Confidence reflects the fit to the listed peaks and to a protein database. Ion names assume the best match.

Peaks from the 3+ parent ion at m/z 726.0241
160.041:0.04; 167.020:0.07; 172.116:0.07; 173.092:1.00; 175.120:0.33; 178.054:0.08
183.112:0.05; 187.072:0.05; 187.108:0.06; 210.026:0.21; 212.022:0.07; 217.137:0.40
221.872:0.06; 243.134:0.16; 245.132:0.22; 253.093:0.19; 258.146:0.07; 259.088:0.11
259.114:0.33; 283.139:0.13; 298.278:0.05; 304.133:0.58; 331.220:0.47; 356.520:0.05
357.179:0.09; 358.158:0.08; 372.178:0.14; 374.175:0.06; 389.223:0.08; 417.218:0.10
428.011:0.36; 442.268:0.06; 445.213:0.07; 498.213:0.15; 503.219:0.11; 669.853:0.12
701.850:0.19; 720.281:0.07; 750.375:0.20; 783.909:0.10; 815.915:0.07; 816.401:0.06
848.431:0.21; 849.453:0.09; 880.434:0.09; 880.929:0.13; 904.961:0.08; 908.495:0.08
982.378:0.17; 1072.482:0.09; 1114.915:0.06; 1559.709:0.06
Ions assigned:
173.092 b2
175.120 y1
283.139 int(PAN)
304.133 b3
331.220 y2
372.178 int(LEE)
374.175 int(MLE)
389.223 a4
417.218 b4
445.213 int(AMLE)
503.219 int(MLEE)
669.853 y12-CH4SO²⁺
701.850 y12²⁺
783.909 y14-CH4SO²⁺
815.915 y14²⁺
848.431 y15-CH4SO²⁺
880.434 y15²⁺
880.929 y15²⁺ isotope
First choice: TAMLEEVPANM[Oxidation]PVTMVDRR (possible, 55%) or TAMLEEVPANMPVTM[Oxidation]VDRR (unlikely, 35%)
Protein match: Uncharacterized protein (LtaPh_2916800, A0A640KLS8)
Organism: Leishmania tarentolae
Observed mass: 2175.050 Da

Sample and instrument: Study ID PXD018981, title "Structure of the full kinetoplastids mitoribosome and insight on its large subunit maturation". Organisms in this study: Leishmania tarentolae and Trypanosoma cruzi cruzi. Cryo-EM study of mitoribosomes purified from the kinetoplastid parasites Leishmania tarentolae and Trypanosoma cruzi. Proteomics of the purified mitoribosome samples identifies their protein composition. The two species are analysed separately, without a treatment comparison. For digestion, trypsin was used. The mass spectrometer was Q Exactive.